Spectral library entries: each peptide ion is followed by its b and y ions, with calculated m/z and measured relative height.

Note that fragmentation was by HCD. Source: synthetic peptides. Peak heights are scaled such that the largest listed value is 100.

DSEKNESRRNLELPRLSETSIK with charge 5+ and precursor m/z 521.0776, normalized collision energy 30
147.113/85 (y_1)
203.066/14 (b_2)
260.197/12 (y_2)
515.798/16 (y_9^2)
572.340/11 (y_10^2)
636.862/10 (y_11^2)
703.289/9 (b_6)
718.701/10 (b_18^3)
752.384/38 (b_19^3)
781.395/100 (b_20^3)

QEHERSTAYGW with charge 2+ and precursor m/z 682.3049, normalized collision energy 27
205.097/95 (y_1)
258.108/22 (b_2)
262.119/100 (y_2)
425.182/22 (y_3)
470.218/40 (b_8^2)
551.749/39 (b_9^2)
553.754/68 (y_9^2)
580.260/74 (b_10^2)
840.400/23 (y_7)
939.428/76 (b_8)
969.442/29 (y_8)
1102.491/49 (b_9)
1106.501/64 (y_9)
1159.513/43 (b_10)

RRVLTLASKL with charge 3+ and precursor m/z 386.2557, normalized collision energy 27
132.102/58 (y_1)
157.108/4 (b_2^2)
260.197/8 (y_2)
313.708/6 (b_5^2)
370.250/21 (b_6^2)
373.245/16 (y_7^2)
405.769/49 (b_7^2)
418.266/3 (y_4)
449.285/78 (b_8^2)
513.333/100 (b_9^2)
531.350/4 (y_5)
810.531/4 (b_7)

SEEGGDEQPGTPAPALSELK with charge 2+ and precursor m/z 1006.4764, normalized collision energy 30
147.113/5 (y_1)
217.082/13 (b_2)
260.197/6 (y_2)
346.124/7 (b_3)
389.239/3 (y_3)
403.146/3 (b_4)
460.167/3 (b_5)
476.271/16 (y_4)
575.194/12 (b_6)
589.356/5 (y_5)
590.832/2 (y_12^2)
704.237/11 (b_7)
757.445/41 (y_7)
828.483/4 (y_8)
832.296/13 (b_8)
925.535/60 (y_9)
929.348/2 (b_9)
1026.583/6 (y_10)
1083.604/8 (y_11)
1087.417/4 (b_11)
1180.657/100 (y_12)
1308.716/3 (y_13)
1437.758/2 (y_14)

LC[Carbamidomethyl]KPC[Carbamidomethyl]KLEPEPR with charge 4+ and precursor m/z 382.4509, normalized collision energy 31
136.589/2 (y_2^2)
175.119/19 (y_1)
249.637/15 (y_4^2)
250.138/4 (b_4^2)
272.172/100 (y_2)
274.122/6 (b_2)
343.846/1 (b_8^3)
375.862/1 (y_9^3)
376.196/3 (b_9^3)
394.201/5 (b_6^2)
401.214/5 (y_3)
402.217/3 (b_3)
418.561/1 (y_10^3)
434.748/2 (y_7^2)
471.904/7 (y_11^3)
498.267/57 (y_4)
499.270/21 (b_4)
514.763/4 (y_8^2)
515.265/5 (b_8^2)
563.290/19 (y_9^2)
563.791/14 (b_9^2)
627.310/10 (y_5)
628.312/14 (b_10^2)
659.300/1 (b_5)
740.394/8 (y_6)
787.395/1 (b_6)
868.489/5 (y_7)
1028.519/2 (y_8)
1029.522/1 (b_8)

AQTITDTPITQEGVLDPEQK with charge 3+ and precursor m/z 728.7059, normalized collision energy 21
147.113/2 (y_1)
200.103/15 (b_2)
275.171/2 (y_2)
301.151/5 (b_3)
414.235/3 (b_4)
414.727/1 (y_7^2)
501.267/18 (y_4)
507.759/2 (y_9^2)
515.282/1 (b_5)
571.788/3 (y_10^2)
616.294/15 (y_5)
622.312/4 (y_11^2)
729.378/100 (y_6)
828.446/4 (y_7)
885.468/16 (y_8)
941.494/1 (b_9)
942.483/1 (y_17^2)
993.007/2 (y_18^2)
1014.510/7 (y_9)
1243.616/1 (y_11)

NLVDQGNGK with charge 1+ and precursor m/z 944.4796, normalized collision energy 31
147.113/3 (y_1)
204.134/3 (y_2)
228.134/15 (b_2)
318.177/12 (y_3)
327.203/13 (b_3)
375.199/46 (y_4)
442.230/6 (b_4)
503.257/79 (y_5)
570.288/6 (b_5)
618.284/100 (y_6)
627.310/11 (b_6)
717.353/37 (y_7)
741.353/12 (b_7)
798.374/10 (b_8)
830.437/8 (y_8)

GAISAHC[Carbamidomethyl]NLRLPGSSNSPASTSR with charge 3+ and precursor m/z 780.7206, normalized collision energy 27
242.150/13 (b_3)
329.182/10 (b_4)
400.219/8 (b_5)
537.278/23 (b_6)
540.772/21 (b_10^2)
574.271/23 (y_12^2)
597.314/38 (b_11^2)
618.321/20 (y_6)
645.840/5 (b_12^2)
705.353/9 (y_7)
708.863/18 (y_14^2)
761.383/7 (b_15^2)
765.405/14 (y_15^2)
818.405/13 (b_16^2)
819.396/12 (y_8)
822.427/24 (y_16^2)
861.921/19 (b_17^2)
902.442/87 (y_17^2)
910.447/4 (b_18^2)
970.971/100 (y_18^2)
1006.490/39 (y_19^2)
1050.006/86 (y_20^2)
1083.521/5 (b_22^2)
1106.548/6 (y_21^2)
1147.534/26 (y_12)
1193.621/9 (b_11)

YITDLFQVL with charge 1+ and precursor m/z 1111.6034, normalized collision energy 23
493.229/10 (b_4)
606.313/19 (b_5)
753.382/27 (b_6)
881.440/47 (b_7)
980.509/100 (b_8)

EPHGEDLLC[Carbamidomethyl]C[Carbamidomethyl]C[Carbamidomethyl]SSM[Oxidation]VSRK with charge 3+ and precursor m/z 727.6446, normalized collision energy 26
147.113/25 (y_1)
227.103/19 (b_2)
364.162/19 (b_3)
565.741/21 (y_9^2)
645.757/26 (y_10^2)
702.299/27 (y_11^2)
723.382/26 (y_6)
758.841/17 (y_12^2)
778.337/18 (b_7)
810.414/47 (y_7)
816.354/17 (y_13^2)
880.875/24 (y_14^2)
891.421/17 (b_8)
909.386/100 (y_15^2)
970.444/35 (y_8)
977.916/66 (y_16^2)
1130.475/27 (y_9)

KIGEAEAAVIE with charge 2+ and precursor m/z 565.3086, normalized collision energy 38
148.060/100 (y_1)
242.186/8 (b_2)
261.145/55 (y_2)
299.208/2 (b_3)
314.669/2 (b_6^2)
350.187/7 (b_7^2)
385.706/3 (b_8^2)
428.250/5 (b_4)
499.287/5 (b_5)
628.330/19 (b_6)
699.367/29 (b_7)
770.404/74 (b_8)
869.473/54 (b_9)
982.557/3 (b_10)